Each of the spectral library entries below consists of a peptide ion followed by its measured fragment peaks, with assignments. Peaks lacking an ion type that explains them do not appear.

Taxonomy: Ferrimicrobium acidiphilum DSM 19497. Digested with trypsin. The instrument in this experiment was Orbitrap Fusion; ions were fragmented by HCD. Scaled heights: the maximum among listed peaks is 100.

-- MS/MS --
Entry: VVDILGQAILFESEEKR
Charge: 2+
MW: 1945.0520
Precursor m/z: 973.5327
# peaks
m/z=314.172; height=35.1; annotation=b3 | m/z=399.260; height=16.2; annotation=a4 | m/z=427.256; height=43.3; annotation=b4 | m/z=441.272; height=19.6; annotation=int(VDIL) | m/z=703.865; height=17.9; annotation=y12++
m/z=796.448; height=16.9; annotation=b8 | m/z=816.956; height=15.3; annotation=y14++ | m/z=817.451; height=20.1; annotation=y14++ isotope | m/z=909.550; height=17.6; annotation=b9 | m/z=924.448; height=43.9; annotation=y7
m/z=1037.527; height=53.9; annotation=y8 | m/z=1150.608; height=45.3; annotation=y9 | m/z=1221.651; height=56.3; annotation=y10 | m/z=1349.705; height=23.9; annotation=y11 | m/z=1406.731; height=100.0; annotation=y12
m/z=1519.815; height=37.3; annotation=y13 | m/z=1520.806; height=49.7; annotation=y13 isotope
Confidence: high

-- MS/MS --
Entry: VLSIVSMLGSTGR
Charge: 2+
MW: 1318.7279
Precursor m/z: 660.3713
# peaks
m/z=173.129; height=7.3; annotation=int(LS-CO) | m/z=185.165; height=25.9; annotation=a2 | m/z=187.108; height=5.5; annotation=int(VS) | m/z=201.123; height=7.3; annotation=int(LS) | m/z=213.160; height=21.4; annotation=b2
m/z=282.182; height=18.2; annotation=b3-H2O | m/z=300.192; height=21.8; annotation=b3 | m/z=395.265; height=15.7; annotation=b4-H2O | m/z=413.276; height=9.1; annotation=b4 | m/z=420.221; height=6.7; annotation=y4
m/z=477.243; height=31.8; annotation=y5 | m/z=581.369; height=5.1; annotation=b6-H2O | m/z=590.329; height=22.0; annotation=y6 | m/z=721.367; height=24.4; annotation=y7 | m/z=808.402; height=93.8; annotation=y8
m/z=907.470; height=90.0; annotation=y9 | m/z=1020.554; height=18.9; annotation=y10 | m/z=1107.586; height=100.0; annotation=y11
Confidence: high

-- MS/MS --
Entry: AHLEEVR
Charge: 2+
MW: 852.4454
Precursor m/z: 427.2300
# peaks
m/z=209.104; height=73.2; annotation=b2 | m/z=274.189; height=23.0; annotation=y2 | m/z=391.713; height=50.2; annotation=y6++ | m/z=532.277; height=30.8; annotation=y4 | m/z=645.361; height=100.0; annotation=y5
Confidence: high

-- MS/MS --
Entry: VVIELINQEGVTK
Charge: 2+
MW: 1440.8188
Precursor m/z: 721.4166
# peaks
m/z=129.102; height=2.7; annotation=y1-H2O | m/z=130.086; height=2.1; annotation=y1-NH3 | m/z=147.113; height=5.0; annotation=y1 | m/z=171.149; height=50.8; annotation=a2 | m/z=185.165; height=4.4; annotation=int(VI-CO)
m/z=199.144; height=64.9; annotation=b2 | m/z=213.160; height=5.1; annotation=int(VI) | m/z=215.139; height=12.5; annotation=int(IE-CO) | m/z=230.150; height=2.9; annotation=y2-H2O | m/z=243.108; height=2.7; annotation=int(NQ)
m/z=243.134; height=35.0; annotation=int(IE) | m/z=248.161; height=14.2; annotation=y2 | m/z=312.229; height=19.2; annotation=b3 | m/z=342.203; height=15.3; annotation=int(VIE) | m/z=347.229; height=3.1; annotation=y3
m/z=356.218; height=21.0; annotation=int(IEL) | m/z=372.151; height=2.1; annotation=int(NQE) | m/z=404.251; height=18.0; annotation=y4 | m/z=413.277; height=6.5; annotation=a4 | m/z=429.173; height=2.1; annotation=int(NQEG)
m/z=441.272; height=30.1; annotation=b4 | m/z=455.288; height=12.5; annotation=int(VIEL) | m/z=469.300; height=2.7; annotation=int(IELI) | m/z=485.237; height=2.2; annotation=int(INQE) | m/z=501.286; height=3.3; annotation=y9++
m/z=515.283; height=2.4; annotation=y5-H2O | m/z=526.361; height=5.3; annotation=a5 | m/z=533.295; height=14.8; annotation=y5 | m/z=554.357; height=18.2; annotation=b5 | m/z=622.352; height=4.1; annotation=y11++
m/z=643.341; height=2.8; annotation=y6-H2O | m/z=644.329; height=4.4; annotation=y6-NH3 | m/z=661.353; height=13.4; annotation=y6 | m/z=667.438; height=2.8; annotation=b6 | m/z=757.385; height=2.4; annotation=y7-H2O
m/z=758.371; height=8.3; annotation=y7-NH3 | m/z=775.397; height=97.3; annotation=y7 | m/z=870.471; height=2.3; annotation=y8-H2O | m/z=871.456; height=6.9; annotation=y8-NH3 | m/z=888.481; height=100.0; annotation=y8
m/z=984.538; height=5.6; annotation=y9-NH3 | m/z=1001.565; height=85.7; annotation=y9 | m/z=1112.594; height=12.6; annotation=y10-H2O | m/z=1130.607; height=86.1; annotation=y10 | m/z=1225.689; height=2.3; annotation=y11-H2O
m/z=1226.671; height=5.7; annotation=y11-NH3 | m/z=1243.689; height=79.9; annotation=y11 | m/z=1342.766; height=3.5; annotation=y12
Confidence: high

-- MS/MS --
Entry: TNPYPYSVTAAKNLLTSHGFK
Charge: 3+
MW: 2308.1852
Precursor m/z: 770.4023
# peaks
m/z=188.102; height=2.1; annotation=a2 | m/z=216.098; height=15.9; annotation=b2 | m/z=233.129; height=16.2; annotation=int(PY-CO) | m/z=261.124; height=7.0; annotation=int(PY) | m/z=296.123; height=1.8; annotation=b3-NH3
m/z=448.218; height=3.9; annotation=a4 | m/z=476.218; height=2.2; annotation=b4 | m/z=676.347; height=3.3; annotation=y6 | m/z=698.706; height=9.5; annotation=y19+++ | m/z=699.042; height=17.2; annotation=y19+++ isotope
m/z=764.718; height=2.6; annotation=prec-NH3+++ | m/z=787.437; height=2.3; annotation=y15++ | m/z=787.938; height=3.8; annotation=y15++ isotope | m/z=868.976; height=4.9; annotation=y16++ | m/z=908.500; height=2.6; annotation=y17-H2O++
m/z=908.989; height=5.5; annotation=y17-NH3++ | m/z=917.500; height=80.6; annotation=y17++ | m/z=918.001; height=100.0; annotation=y17++ isotope | m/z=999.028; height=9.7; annotation=y18++ | m/z=1016.545; height=5.2; annotation=y9
m/z=1039.056; height=5.0; annotation=y19-NH3++ | m/z=1047.558; height=44.6; annotation=y19++ | m/z=1048.059; height=87.4; annotation=y19++ isotope | m/z=1144.654; height=3.0; annotation=y10 | m/z=1215.690; height=2.8; annotation=y11
m/z=1387.764; height=2.4; annotation=y13 | m/z=1388.767; height=2.9; annotation=y13 isotope
Confidence: high